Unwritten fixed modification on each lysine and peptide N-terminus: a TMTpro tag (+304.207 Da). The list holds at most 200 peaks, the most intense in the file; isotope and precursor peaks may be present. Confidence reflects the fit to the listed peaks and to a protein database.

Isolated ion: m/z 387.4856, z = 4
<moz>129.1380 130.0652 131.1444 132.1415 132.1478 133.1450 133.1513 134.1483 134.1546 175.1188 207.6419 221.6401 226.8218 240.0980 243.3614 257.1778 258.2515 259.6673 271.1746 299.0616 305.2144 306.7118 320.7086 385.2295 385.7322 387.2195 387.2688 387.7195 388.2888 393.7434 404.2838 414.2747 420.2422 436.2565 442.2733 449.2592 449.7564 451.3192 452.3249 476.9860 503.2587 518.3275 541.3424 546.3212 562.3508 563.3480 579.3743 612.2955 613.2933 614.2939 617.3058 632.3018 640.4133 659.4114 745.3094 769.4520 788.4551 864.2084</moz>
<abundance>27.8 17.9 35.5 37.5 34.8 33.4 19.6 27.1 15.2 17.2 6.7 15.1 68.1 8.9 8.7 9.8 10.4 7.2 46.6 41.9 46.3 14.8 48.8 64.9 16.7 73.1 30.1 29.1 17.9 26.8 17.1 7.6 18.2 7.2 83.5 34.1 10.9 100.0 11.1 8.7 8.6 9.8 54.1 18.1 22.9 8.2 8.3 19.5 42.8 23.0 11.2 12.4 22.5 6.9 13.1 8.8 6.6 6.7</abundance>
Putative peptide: HVVEQAQK - 99%
Precursor error: +0.6 ppm
Precursor neutral mass: 1545.913 Da
Peak identities: tag reporter 129.1380 | tag reporter 131.1444 | tag reporter 132.1415 | tag reporter 132.1478 | tag reporter 133.1450 | tag reporter 133.1513 | tag reporter 134.1483 | tag reporter 134.1546 | b1(2+) 221.6401 | b2(2+) 271.1746 | cleaved tag 305.2144 | b3(2+) 320.7086 | b4(2+) 385.2295 | b4(2+) 13C 385.7322 | a1 414.2747 | b1 442.2733 | b5(2+) 449.2592 | b5(2+) 13C 449.7564 | y1 451.3192 | y1 13C 452.3249 | b2 541.3424 | y2-NH3 562.3508 | y2 579.3743 | b3 640.4133 | b4 769.4520

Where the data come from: Cleavage enzyme: trypsin. Spectra were acquired on Orbitrap Fusion Lumos.